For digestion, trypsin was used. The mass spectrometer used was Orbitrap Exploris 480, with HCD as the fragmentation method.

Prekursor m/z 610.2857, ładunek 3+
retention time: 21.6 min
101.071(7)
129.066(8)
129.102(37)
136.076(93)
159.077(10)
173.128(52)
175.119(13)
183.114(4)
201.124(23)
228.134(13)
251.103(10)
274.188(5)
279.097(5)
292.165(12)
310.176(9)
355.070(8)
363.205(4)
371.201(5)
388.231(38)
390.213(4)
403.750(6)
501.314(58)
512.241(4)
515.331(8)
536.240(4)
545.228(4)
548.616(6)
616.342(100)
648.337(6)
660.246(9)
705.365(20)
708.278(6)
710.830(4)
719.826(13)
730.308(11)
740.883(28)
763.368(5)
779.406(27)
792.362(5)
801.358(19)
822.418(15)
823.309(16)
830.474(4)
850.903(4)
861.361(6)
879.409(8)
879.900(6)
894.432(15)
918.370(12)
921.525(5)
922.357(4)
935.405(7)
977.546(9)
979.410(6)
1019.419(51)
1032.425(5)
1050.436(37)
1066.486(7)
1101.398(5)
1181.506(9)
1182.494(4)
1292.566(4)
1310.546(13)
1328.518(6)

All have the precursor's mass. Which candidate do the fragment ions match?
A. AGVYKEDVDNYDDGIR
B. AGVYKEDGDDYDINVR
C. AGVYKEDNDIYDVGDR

Answer: B
Count the b and y ions that match: 12 for A, 20 for B and 12 for C.

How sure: confident, 99%
Assigned peaks: a2 at 101.071; b2 at 129.066; imm(Y) at 136.076; y1 at 175.119; b3 at 228.134; int. DY-CO at 251.103; y2 at 274.188; int. DY at 279.097; int. YK at 292.165; y3-NH3 at 371.201; y3 at 388.231; y4 at 501.314; y5 at 616.342; b6 at 648.337; y12^2 at 719.826; b7 at 763.368; y6 at 779.406; y13^2 at 801.358; y15^2 at 879.409; y7 at 894.432; b9 at 935.405; b10-H2O at 1032.425; b10 at 1050.436; y9 at 1066.486; y10 at 1181.506; y11 at 1310.546; b12 at 1328.518